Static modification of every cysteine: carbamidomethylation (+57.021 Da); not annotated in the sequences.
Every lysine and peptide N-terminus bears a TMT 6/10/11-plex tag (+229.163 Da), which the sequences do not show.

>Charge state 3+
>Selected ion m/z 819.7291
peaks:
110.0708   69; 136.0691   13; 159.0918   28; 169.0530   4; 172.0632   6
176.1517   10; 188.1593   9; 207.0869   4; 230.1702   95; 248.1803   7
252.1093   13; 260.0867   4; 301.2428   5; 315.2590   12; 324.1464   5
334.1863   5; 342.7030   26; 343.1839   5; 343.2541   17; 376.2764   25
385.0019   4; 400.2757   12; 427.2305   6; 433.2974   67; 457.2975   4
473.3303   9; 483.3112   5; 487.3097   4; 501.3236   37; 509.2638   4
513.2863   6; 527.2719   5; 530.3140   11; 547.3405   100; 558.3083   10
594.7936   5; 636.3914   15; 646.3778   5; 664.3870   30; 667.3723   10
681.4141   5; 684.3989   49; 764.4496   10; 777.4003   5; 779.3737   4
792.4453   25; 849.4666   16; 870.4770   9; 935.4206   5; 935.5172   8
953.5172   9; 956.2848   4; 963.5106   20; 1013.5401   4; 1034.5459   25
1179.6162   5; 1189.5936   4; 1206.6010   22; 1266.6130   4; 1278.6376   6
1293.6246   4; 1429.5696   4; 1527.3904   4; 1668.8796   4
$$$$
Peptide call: LGTYQGNAGDSM(+15.99)M(+15.99)WHNGK
Confidence: firm, 99%
Molecular formula: C99[13C]8H163N27[15N]2O33S2
Theoretical neutral mass: 2456.1619 Da
Precursor error: +1.5 ppm
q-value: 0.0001
Protein: Angiopoietin-related protein 1 (ANGPTL1, O95841)
Location: 399-416
Neutral mass: 2456.165 Da
Residues the ladder does not order: G9-D10
Assignments:
* 110.0708 = imm. H
* 159.0918 = imm. W
* 230.1702 = intact tag
* 252.1093 = int(HN)
* 260.0867 = int(GDS)
* 315.2590 = a1
* 324.1464 = int(WH)
* 334.1863 = y4-NH3(2+)
* 342.7030 = y4(2+)
* 343.2541 = b1
* 376.2764 = y1
* 400.2757 = b2
* 427.2305 = y5-NH3(2+)
* 433.2974 = y2
* 473.3303 = a3
* 483.3112 = b3-H2O
* 501.3236 = b3
* 509.2638 = y6(2+)
* 530.3140 = y3-NH3
* 547.3405 = y3
* 636.3914 = a4
* 646.3778 = b4-H2O
* 664.3870 = b4
* 667.3723 = y4-NH3
* 684.3989 = y4
* 764.4496 = a5
* 792.4453 = b5
* 849.4666 = b6
* 870.4770 = y5
* 935.5172 = a7
* 953.5172 = y6-CH4SO
* 963.5106 = b7
* 1034.5459 = b8
* 1206.6010 = b10
* 1293.6246 = b11

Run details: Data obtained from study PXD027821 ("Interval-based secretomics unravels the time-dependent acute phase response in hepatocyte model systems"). The sample analysed here came from Homo sapiens. Sample conditions: material: secretome (cell culture supernatant). Digestion enzyme: trypsin. Instrument used: Q Exactive.